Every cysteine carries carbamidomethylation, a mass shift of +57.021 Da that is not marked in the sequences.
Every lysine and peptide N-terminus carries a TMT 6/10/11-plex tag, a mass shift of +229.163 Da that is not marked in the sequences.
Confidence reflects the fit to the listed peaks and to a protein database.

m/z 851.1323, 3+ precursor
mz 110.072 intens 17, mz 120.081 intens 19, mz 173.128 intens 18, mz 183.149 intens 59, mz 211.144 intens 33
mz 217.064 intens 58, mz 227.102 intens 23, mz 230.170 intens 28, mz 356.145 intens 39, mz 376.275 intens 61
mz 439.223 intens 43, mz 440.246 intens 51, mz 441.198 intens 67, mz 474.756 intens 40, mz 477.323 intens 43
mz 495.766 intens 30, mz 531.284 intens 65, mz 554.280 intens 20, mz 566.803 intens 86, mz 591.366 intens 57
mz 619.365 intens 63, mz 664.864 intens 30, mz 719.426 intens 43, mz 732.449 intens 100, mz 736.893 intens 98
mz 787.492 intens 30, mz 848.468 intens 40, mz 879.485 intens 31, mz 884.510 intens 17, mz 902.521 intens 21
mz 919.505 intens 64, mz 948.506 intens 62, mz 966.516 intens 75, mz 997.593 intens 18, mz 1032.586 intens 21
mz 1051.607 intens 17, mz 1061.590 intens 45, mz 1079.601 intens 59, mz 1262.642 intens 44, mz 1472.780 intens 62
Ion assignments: 376.275 is y(1); 477.323 is y(2); 591.366 is y(3); 719.426 is y(4); 848.468 is y(5); 919.505 is y(6); 1032.586 is y(7); 1262.642 is y(9); 1472.780 is y(11); 736.893 is y(11)²⁺; 619.365 is b(3); 732.449 is b(4); 879.485 is b(5); 966.516 is b(6); 1079.601 is b(7); 902.521 is b(6)-CH4SO; 948.506 is b(6)-H2O; 1061.590 is b(7)-H2O; 1051.607 is a(7); 183.149 is int. IP-CO; 211.144 is int. IP; 441.198 is int. PLN(+0.98)D; 554.280 is int. PLN(+0.98)DI; 120.081 is immonium F; 230.170 is whole tag
Proposed peptide: LFEIM(+15.99)SIPLN(+0.98)DIAEQNTK
Probability: 0.98
Mods: oxidation on M5 and deamidation on N10
Calculated monoisotopic mass: 2550.3657 Da
Bonds covered: 13 of 17
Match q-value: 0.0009
From protein: Glycine betaine/L-proline ABC transporter substrate-binding protein ProX (proX, A0A6P1ZF96)
Location: 288-305

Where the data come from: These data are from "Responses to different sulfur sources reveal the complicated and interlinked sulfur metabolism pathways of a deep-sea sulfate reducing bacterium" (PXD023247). The analysed material came from Oceanidesulfovibrio marinus. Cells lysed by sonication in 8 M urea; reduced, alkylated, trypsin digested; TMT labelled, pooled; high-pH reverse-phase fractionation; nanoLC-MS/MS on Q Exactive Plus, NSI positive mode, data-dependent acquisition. The sample: run type: fraction series; strain: CS1; material: cells. Protease: trypsin. These are HCD spectra acquired on Q Exactive Plus.